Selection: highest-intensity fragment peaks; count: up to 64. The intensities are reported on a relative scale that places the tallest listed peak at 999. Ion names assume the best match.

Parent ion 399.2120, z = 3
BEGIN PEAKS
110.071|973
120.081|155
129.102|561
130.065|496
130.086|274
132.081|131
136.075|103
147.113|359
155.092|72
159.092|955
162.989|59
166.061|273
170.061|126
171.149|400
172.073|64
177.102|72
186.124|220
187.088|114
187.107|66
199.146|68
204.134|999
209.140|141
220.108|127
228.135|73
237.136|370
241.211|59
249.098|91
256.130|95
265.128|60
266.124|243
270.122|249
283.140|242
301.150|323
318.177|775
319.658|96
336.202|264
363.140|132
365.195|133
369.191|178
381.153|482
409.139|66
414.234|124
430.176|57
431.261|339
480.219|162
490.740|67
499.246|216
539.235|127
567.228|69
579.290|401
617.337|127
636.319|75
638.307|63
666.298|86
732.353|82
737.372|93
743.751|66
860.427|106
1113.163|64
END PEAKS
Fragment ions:
mz,ion
110.071,imm H
129.102,y1-18
130.086,y1-17
147.113,y1
159.092,imm W
171.149,a2
172.073,NG internal
186.124,y2-18
187.107,y2-17
199.146,b2
204.134,y2
209.140,VH-28 internal
228.135,LN internal
237.136,VH internal
266.124,HQ internal
301.150,y3-17
318.177,y3
336.202,b3
365.195,VHQ internal
381.153,HQD internal
414.234,y4-17
430.176,QDW internal
431.261,y4
480.219,VHQD internal
499.246,y8(2+)
567.228,HQDW internal
579.290,b5
617.337,y5
860.427,y7
Candidate sequences: {"VVHQDWLNGK": "99%"}
Calculated monoisotopic mass: 1194.6146 Da | Precursor mass error: -0.3 ppm | Backbone bonds with an ion: 7 of 9 | Measured neutral mass: 1194.614 Da | Order not fixed by the main ion series: Q4-D5

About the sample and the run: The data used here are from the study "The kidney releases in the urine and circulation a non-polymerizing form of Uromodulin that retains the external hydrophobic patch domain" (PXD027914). Organism(s): Homo sapiens. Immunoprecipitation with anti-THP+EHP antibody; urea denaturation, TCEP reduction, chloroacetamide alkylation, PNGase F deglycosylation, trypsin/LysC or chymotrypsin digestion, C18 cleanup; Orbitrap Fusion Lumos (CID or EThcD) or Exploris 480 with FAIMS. Conditions of this sample: material: urine; method: Orbitrap Exploris 480, FAIMS 3 compensation voltages, 180 min gradient. Cleavage enzyme: trypsin. Precursor fragmentation: HCD.